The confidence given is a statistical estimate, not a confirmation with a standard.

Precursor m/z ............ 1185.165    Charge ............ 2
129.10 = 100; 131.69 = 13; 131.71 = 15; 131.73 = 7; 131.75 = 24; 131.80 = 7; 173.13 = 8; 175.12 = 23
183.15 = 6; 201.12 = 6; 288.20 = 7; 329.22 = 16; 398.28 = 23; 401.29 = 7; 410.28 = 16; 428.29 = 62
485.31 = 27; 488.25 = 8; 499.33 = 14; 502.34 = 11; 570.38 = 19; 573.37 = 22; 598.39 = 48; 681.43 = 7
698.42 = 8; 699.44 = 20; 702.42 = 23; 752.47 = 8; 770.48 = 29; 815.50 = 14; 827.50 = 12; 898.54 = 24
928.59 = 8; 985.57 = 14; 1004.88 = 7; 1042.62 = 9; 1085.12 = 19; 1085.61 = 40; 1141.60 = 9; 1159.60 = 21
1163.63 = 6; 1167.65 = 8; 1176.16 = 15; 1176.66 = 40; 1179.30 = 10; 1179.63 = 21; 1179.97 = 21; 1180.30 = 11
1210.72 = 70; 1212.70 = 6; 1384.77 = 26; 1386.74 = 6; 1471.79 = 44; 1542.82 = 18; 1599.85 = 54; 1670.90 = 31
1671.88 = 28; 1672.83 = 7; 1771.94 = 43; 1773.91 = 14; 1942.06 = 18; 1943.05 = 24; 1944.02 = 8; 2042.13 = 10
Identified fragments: [(1210.72, "y11"), (428.29, "b4"), (1599.85, "y15"), (598.39, "b6"), (1471.79, "y13"), (1771.94, "y17"), (1176.66, "parent-NH3++"), (1670.90, "y16"), (770.48, "b8"), (485.31, "b5"), (1384.77, "y12"), (1943.05, "y19 M+1"), (898.54, "b10"), (398.28, "LKVG internal"), (175.12, "y1"), (702.42, "y6"), (573.37, "y5"), (1159.60, "b12"), (699.44, "b7"), (1085.12, "y21++"), (1942.06, "y19"), (1542.82, "y14"), (410.28, "b4-H2O"), (329.22, "b3"), (1176.16, "parent-H2O++"), (815.50, "y7"), (985.57, "b11"), (827.50, "b9"), (502.34, "y4"), (1141.60, "b12-H2O"), (1042.62, "y9"), (928.59, "y8"), (752.47, "b8-H2O"), (173.13, "a2"), (401.29, "y3"), (288.20, "y2"), (681.43, "b7-H2O"), (201.12, "b2")]
Proposed sequence: SLKVGITAGASC(pam)PANLIEATILR 0.90
Modifications: propionamide on C12
Chemical formula: C103H181N29O32S
Protein: 4-hydroxy-3-methylbut-2-enyl diphosphate reductase (ispH, B2UM22)
Location: 371-393
Organism: Akkermansia muciniphila

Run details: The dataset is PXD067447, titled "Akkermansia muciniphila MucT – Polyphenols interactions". organism=Akkermansia muciniphila ATCC BAA-835. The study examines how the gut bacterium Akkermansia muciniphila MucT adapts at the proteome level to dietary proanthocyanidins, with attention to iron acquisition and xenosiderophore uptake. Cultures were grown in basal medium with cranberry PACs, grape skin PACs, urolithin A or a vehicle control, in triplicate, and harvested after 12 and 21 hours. Sample conditions: strain: MucT (ATCC BAA-835); material: cells; medium: basal medium; treatment: vehicle control; time: 21 h. Cleavage enzyme: trypsin. Acquisition details: instrument Orbitrap Exploris 480, fragmentation HCD.